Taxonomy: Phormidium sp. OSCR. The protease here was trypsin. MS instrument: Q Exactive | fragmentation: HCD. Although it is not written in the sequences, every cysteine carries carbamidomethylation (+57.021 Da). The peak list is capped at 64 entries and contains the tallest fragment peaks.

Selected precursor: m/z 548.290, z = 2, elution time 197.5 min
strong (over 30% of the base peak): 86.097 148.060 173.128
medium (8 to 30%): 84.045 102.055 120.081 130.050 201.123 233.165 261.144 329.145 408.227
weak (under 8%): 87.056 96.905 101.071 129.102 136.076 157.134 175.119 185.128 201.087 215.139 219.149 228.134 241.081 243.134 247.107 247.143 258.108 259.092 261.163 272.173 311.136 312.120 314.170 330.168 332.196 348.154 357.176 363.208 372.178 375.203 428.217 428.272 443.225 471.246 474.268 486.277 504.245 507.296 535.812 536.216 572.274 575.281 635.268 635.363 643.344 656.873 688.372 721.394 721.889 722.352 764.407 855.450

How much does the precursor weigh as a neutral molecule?
(m/z − 1.00728) × 2 = 1094.565 Da.

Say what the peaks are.
y1 +E (148.060) | y2 +I (261.144) | b2 +FL (261.163) | b3 +F (408.227) | b4 +V (507.296) | b5 +Q (635.363) | b6 +E (764.407) | y1-H2O (130.050) | y2-H2O (243.134) | y3-H2O (314.170) | a2 (233.165) | internal AI-CO (157.134) | internal AI (185.128) | internal EA (201.087) | internal FV-CO (219.149) | internal VQ (228.134) | internal FV (247.143) | internal QE (258.108) | internal QEA-H2O (311.136) | internal QEA (329.145) | internal VQE (357.176) | internal FVQ (375.203) | internal VQEA (428.217) | internal FVQE (504.245) | imm E-H2O (84.045) | imm L/I (86.097) | imm Q (101.071) | imm E (102.055) | imm F (120.081)

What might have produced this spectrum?
FLFVQEAIE
Confidence: 99%

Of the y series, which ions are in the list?
y1 and y2.

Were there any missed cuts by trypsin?
Count: 0.

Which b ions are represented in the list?
b2, b3, b4, b5 and b6.